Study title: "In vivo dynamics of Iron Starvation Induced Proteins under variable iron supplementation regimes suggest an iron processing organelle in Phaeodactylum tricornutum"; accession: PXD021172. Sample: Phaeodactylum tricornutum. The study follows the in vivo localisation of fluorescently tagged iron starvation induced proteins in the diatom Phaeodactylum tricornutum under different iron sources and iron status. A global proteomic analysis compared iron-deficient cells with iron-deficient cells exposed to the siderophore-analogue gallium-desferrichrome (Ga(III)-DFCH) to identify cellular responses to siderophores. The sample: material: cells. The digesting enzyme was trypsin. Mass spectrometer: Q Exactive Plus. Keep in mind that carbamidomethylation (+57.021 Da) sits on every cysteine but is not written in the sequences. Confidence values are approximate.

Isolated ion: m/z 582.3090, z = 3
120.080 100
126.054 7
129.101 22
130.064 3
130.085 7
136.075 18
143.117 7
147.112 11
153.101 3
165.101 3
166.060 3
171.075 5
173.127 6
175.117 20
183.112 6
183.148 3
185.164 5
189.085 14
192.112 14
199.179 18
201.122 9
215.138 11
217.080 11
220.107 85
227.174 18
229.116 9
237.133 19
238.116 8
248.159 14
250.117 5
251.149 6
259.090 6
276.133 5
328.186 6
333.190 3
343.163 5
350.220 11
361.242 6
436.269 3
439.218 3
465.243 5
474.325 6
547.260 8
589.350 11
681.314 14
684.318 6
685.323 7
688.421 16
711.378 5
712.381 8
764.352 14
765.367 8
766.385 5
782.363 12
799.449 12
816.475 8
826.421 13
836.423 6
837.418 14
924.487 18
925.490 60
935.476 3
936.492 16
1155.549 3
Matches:
#1 VHLDTDTFQVDLLTK	99%
Modifications: none
Chemical formula: C78H125N19O26
Theoretical neutral mass: 1743.9043 Da
Precursor mass error: +0.5 ppm
Matched intensity: 38%
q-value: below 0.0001
Precursor neutral mass: 1743.905 Da
Marked peaks:
* 147.112 = y1 +K
* 248.159 = y2 +T
* 361.242 = y3 +L
* 474.325 = y4 +L
* 589.350 = y5 +D
* 688.421 = y6 +V
* 816.475 = y7 +Q
* 237.133 = b2 +VH
* 350.220 = b3 +L
* 465.243 = b4 +D
* 681.314 = b6 +TD
* 782.363 = b7 +T
* 129.101 = y1-H2O
* 130.085 = y1-NH3
* 799.449 = y7-NH3
* 764.352 = b7-H2O
* 684.318 = b12-NH3(2+)
* 328.186 = internal VDL
* 120.080 = imm F